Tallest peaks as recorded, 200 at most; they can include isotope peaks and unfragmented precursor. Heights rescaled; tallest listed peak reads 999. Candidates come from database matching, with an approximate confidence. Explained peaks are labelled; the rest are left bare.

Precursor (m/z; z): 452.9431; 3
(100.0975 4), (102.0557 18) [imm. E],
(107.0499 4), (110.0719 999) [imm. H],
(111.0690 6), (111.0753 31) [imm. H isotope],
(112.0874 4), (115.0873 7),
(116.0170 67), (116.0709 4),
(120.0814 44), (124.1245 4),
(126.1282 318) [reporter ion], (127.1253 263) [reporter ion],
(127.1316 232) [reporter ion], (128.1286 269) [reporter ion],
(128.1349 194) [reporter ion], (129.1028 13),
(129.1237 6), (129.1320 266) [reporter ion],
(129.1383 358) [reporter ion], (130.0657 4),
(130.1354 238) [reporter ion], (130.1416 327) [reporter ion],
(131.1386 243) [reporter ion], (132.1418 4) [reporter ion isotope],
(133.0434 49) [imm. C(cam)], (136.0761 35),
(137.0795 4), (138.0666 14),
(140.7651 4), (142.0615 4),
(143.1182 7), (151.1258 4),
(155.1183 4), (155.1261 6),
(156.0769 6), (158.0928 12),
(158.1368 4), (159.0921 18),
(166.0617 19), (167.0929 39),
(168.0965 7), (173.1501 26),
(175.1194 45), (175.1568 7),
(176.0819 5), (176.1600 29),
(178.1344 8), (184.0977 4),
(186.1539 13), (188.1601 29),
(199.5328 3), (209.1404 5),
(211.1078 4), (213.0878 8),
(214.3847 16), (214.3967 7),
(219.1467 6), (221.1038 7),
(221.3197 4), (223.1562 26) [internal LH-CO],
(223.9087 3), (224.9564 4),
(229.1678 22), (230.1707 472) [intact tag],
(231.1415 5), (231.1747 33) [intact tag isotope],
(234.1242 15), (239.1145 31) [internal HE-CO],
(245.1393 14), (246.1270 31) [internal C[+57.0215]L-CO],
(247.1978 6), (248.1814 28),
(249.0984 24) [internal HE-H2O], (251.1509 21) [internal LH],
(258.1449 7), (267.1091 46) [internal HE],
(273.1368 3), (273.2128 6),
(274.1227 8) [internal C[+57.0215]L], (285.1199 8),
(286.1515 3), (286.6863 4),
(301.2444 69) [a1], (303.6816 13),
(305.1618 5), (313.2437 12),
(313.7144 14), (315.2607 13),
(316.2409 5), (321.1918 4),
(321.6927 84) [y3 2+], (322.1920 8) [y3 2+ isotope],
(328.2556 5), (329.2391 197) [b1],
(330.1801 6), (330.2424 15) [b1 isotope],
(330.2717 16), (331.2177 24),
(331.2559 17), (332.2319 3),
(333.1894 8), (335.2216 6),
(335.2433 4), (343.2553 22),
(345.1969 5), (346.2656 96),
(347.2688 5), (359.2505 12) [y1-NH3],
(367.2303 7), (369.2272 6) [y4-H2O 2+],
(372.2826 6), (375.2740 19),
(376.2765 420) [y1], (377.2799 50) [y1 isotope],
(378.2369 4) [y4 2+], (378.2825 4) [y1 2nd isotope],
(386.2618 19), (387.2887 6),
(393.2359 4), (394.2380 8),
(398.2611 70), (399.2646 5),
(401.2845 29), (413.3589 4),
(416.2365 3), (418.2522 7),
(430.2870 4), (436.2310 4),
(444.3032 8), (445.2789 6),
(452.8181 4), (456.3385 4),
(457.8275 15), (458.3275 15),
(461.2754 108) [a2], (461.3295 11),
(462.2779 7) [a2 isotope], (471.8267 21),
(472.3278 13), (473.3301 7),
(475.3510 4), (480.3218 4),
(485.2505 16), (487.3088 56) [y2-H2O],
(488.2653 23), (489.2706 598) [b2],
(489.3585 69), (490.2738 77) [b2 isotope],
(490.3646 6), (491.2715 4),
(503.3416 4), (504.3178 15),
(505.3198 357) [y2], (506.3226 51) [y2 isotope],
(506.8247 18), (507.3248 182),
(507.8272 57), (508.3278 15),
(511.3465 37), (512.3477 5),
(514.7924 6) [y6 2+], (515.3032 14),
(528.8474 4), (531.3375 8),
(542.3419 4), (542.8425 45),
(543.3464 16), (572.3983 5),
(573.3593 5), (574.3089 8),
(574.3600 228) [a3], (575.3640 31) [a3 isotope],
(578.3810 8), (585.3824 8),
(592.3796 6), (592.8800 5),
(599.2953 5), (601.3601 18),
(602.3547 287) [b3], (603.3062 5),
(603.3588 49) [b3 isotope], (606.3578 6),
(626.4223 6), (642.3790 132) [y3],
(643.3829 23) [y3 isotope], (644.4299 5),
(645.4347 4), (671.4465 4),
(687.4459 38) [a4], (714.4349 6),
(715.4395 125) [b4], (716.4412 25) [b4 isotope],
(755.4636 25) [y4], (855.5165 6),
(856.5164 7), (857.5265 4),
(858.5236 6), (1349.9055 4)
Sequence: [+229.1629]-VC[+57.0215]LLHEK[+229.1629], 99%
Chemical formula: C55[13C]8H107N13[15N]2O15S
Calculated monoisotopic mass: 1355.8001 Da
Mass error: +5.4 ppm
Intensity explained: 79%
Protein match: Albumin (Alb, P07724)
Observed mass: 1355.807 Da
Stretches of unproven order: none

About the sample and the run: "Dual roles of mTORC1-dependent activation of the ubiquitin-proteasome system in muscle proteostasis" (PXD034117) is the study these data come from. The sample material stems from Mus musculus. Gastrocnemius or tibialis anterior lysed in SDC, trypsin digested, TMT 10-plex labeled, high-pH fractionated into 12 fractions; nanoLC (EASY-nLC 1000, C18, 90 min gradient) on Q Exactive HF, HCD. Sample conditions: material: skeletal muscle. The peptides come from proteins digested with trypsin. Data were collected on Q Exactive HF.